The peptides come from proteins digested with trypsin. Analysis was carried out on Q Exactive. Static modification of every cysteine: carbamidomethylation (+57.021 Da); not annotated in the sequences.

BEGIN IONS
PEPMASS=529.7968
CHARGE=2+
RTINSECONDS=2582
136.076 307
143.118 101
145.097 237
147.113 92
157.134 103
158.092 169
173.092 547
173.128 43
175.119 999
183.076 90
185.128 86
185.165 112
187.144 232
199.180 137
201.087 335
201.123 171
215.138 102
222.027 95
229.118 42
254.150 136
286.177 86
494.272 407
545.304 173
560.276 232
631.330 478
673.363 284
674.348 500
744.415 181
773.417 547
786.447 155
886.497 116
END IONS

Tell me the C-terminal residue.
It is arginine (R).

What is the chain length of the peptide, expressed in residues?
Peptide length = 10 residues.

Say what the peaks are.
m/z 175.119: y1
m/z 545.304: y5
m/z 674.348: y6
m/z 773.417: y7
m/z 886.497: y8
m/z 173.092: b2
m/z 286.177: b3
m/z 158.092: y1-NH3
m/z 145.097: a2
m/z 157.134: internal AI-CO
m/z 185.128: internal AI
m/z 201.087: internal AQ[+0.9840]
m/z 201.123: internal VE-CO
m/z 229.118: internal VE

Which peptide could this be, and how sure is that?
{"TAIVEGLAQ[+0.9840]R": "95%"}

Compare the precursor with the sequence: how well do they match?
Expected m/z 529.7957; deviation +2.1 ppm.

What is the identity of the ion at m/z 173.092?
m/z 173.092 is labelled b2, which refers to the first 2 residues (TA), charge 1+.

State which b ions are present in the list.
b2 and b3.

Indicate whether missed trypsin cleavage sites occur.
No site was missed.